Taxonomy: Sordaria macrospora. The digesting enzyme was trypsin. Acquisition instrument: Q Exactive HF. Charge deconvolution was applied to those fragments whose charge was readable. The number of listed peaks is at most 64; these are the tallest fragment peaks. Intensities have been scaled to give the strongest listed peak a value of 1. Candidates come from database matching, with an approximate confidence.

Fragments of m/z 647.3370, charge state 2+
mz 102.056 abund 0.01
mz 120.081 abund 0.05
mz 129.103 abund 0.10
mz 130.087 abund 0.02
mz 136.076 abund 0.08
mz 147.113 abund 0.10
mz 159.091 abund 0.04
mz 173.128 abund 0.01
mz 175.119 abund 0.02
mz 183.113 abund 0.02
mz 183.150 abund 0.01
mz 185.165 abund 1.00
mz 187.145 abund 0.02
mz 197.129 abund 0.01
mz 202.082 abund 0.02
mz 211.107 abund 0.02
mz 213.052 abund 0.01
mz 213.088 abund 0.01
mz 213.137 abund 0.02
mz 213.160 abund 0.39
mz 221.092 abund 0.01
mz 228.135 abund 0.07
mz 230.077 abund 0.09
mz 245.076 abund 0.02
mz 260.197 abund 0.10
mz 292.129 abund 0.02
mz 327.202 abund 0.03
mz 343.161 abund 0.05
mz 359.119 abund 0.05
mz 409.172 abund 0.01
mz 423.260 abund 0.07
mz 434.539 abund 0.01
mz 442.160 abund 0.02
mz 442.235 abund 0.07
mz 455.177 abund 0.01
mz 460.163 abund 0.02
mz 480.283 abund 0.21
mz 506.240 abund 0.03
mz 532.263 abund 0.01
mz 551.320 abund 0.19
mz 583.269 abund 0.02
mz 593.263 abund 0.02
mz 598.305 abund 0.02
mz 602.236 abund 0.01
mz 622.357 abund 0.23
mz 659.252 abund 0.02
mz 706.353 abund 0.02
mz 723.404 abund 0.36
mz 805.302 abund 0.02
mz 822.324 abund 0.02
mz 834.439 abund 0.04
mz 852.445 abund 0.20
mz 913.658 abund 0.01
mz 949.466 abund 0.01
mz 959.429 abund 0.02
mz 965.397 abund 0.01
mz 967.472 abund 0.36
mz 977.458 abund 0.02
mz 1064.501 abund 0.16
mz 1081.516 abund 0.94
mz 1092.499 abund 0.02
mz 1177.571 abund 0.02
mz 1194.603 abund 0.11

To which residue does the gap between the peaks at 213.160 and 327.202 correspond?
The residue matching the gap of 114.042 is asparagine (N), residue mass 114.043.

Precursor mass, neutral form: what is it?
1292.659 Da, where the mass equals 2 times (m/z − 1.00728).

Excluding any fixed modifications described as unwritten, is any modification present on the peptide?
None.

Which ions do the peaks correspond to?
| m/z | ion |
|---|---|
| 147.113 | y1 +K |
| 260.197 | y2 +L |
| 423.260 | y3 +Y |
| 480.283 | y4 +G |
| 551.320 | y5 +A |
| 622.357 | y6 +A |
| 723.404 | y7 +T |
| 852.445 | y8 +E |
| 967.472 | y9 +D |
| 1081.516 | y10 +N |
| 1194.603 | y11 +L |
| 213.160 | b2 +VL |
| 327.202 | b3 +N |
| 129.103 | y1-H2O |
| 130.087 | y1-NH3 |
| 834.439 | y8-H2O |
| 949.466 | y9-H2O |
| 1177.571 | y11-NH3 |
| 185.165 | a2 |
| 202.082 | internal ND-CO |
| 221.092 | internal GY |
| 228.135 | internal LN |
| 230.077 | internal ND |
| 245.076 | internal DE |
| 292.129 | internal AGY |
| 343.161 | internal LND |
| 359.119 | internal NDE |
| 102.056 | E immonium |
| 136.076 | Y immonium |

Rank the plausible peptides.
1. VLNDETAAGYLK (99%)